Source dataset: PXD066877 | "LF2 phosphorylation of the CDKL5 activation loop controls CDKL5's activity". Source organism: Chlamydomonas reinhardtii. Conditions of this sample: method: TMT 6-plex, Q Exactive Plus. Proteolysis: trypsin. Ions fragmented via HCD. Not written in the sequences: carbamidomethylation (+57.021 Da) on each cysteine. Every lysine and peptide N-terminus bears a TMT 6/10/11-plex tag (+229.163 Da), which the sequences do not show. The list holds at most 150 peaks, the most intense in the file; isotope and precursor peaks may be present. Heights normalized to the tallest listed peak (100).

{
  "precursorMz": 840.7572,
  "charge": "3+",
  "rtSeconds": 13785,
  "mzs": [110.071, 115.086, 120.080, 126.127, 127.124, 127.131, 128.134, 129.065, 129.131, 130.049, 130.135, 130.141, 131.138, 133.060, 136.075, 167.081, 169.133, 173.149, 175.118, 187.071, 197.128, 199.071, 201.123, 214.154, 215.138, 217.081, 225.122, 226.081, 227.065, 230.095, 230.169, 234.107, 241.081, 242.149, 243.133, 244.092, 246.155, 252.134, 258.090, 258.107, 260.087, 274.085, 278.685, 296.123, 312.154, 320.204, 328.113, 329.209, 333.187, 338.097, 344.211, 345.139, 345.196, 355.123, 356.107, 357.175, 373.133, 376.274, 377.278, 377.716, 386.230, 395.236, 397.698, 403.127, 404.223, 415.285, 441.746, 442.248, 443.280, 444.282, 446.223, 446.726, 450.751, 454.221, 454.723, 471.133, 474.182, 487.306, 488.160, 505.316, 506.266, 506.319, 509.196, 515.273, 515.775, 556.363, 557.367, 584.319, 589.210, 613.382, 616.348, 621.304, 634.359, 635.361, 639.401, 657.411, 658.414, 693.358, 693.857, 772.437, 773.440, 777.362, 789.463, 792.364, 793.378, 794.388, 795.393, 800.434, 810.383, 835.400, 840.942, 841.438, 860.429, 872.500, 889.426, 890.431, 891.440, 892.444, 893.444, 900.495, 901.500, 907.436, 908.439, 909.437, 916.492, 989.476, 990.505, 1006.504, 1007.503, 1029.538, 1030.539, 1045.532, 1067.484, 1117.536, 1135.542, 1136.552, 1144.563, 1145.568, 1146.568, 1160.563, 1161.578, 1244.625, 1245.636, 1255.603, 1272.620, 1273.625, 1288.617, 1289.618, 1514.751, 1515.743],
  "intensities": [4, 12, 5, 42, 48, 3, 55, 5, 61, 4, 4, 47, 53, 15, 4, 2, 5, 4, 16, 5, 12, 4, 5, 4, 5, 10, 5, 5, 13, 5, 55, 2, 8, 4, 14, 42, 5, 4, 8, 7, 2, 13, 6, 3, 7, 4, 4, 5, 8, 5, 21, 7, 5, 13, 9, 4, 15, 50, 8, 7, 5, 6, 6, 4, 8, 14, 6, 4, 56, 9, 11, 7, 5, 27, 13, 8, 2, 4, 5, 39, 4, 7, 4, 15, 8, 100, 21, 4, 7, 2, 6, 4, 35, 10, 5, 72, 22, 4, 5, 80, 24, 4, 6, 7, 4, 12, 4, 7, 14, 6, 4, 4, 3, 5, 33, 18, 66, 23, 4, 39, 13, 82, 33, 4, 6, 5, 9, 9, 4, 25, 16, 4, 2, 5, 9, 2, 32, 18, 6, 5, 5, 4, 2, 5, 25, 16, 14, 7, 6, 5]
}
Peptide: NVLTDQEDQIEVP(ox)CEEK
Match probability: 75%
Ions assigned: 556.36 [b3], 907.44 [y5], 772.44 [b5], 657.41 [b4], 129.13 [reporter], 443.28 [b2], 128.13 [reporter], 230.17 [intact tag], 131.14 [reporter], 376.27 [y1], 127.12 [reporter], 130.14 [reporter], 244.09 [internal-DQ], 126.13 [reporter], 505.32 [y2], 900.50 [b6], 634.36 [y3], 908.44 [y5 isotope], 889.43 [y5-H2O], 1144.56 [b8], 454.22 [y5 2+], 1029.54 [b7], 1272.62 [b9], 773.44 [b5 isotope], 658.41 [b4 isotope], 344.21 [b1], 557.37 [b3 isotope], 1145.57 [b8 isotope], 890.43 [y5-H2O isotope], 1273.63 [b9 isotope], 1030.54 [b7 isotope], 373.13 [internal-DQE], 415.29 [a2], 243.13 [internal-IE], 454.72 [y5 2+ isotope], 355.12 [internal-DQE-H2O], 274.09 [internal-P(ox)C], 901.50 [b6 isotope], 197.13 [internal-LT-H2O], 794.39 [y4], 217.08 [internal-TD], 635.36 [y3 isotope], 1006.50 [y6], 1135.54 [y7], 444.28 [b2 isotope], 377.28 [y1 isotope], 258.11 [internal-QE], 345.14 [internal-TDQ], 506.32 [y2 isotope], 397.70 [y4 2+], 1514.75 [b11], 616.35 [y3-H2O], 1146.57 [b8 2nd isotope], 1117.54 [y7-H2O], 639.40 [b4-H2O], 225.12 [internal-IE-H2O], 215.14 [internal-LT], 1515.74 [b11 isotope], 1255.60 [b9-NH3], 989.48 [y6-NH3], 872.50 [a6], 488.16 [internal-DQED], 1007.50 [y6 isotope], 487.31 [y2-H2O], 357.18 [internal-DQI], 1244.63 [a9], 242.15 [internal-QI], 130.14 [reporter], 777.36 [y4-NH3], 199.07 [internal-TD-H2O], 909.44 [y5 2nd isotope], 214.15 [internal-QI-CO], 795.39 [y4 isotope], 403.13 [internal-P(ox)CE], 127.13 [reporter], 1136.55 [y7 isotope], 1245.64 [a9 isotope], 474.18 [internal-TDQE]